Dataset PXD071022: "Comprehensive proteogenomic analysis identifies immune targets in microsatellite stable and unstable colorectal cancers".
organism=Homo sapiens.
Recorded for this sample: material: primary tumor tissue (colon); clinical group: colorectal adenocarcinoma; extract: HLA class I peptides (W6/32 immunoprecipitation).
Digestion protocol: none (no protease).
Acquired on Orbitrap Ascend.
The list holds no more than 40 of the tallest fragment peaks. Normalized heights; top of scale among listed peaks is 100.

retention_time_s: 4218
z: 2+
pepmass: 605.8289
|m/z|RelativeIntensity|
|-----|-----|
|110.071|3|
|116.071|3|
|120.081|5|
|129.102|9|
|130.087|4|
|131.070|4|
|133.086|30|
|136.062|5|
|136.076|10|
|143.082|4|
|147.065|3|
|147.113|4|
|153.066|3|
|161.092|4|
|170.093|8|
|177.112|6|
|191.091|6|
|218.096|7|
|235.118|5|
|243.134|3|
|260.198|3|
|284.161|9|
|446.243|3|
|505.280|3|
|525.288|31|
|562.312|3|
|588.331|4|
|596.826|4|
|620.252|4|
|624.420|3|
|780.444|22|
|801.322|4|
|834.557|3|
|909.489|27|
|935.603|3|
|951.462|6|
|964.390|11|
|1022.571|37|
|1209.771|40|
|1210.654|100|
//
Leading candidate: STIEFKNMLK (almost certain)
Molecular formula: C54H91N13O16S | Calculated mass: 1209.6427 Da | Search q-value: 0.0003 | Protein's organism: Homo sapiens | Neutral mass: 1209.643 Da | Stretches of unproven order: F5-K6, N7-M8
Ions assigned: y1 +K at 147.113 | y2 +L at 260.198 | y4 +NM at 505.280 | y6 +FK at 780.444 | y7 +E at 909.489 | y8 +I at 1022.571 | y9^2 +T at 562.312 | b8 at 951.462 | y1-H2O at 129.102 | y1-NH3 at 130.087 | y7-H2O^2 at 446.243 | b3-H2O at 284.161 | a2 at 161.092 | precursor-H2O^2 at 596.826 | precursor at 1210.654 | imm(F) at 120.081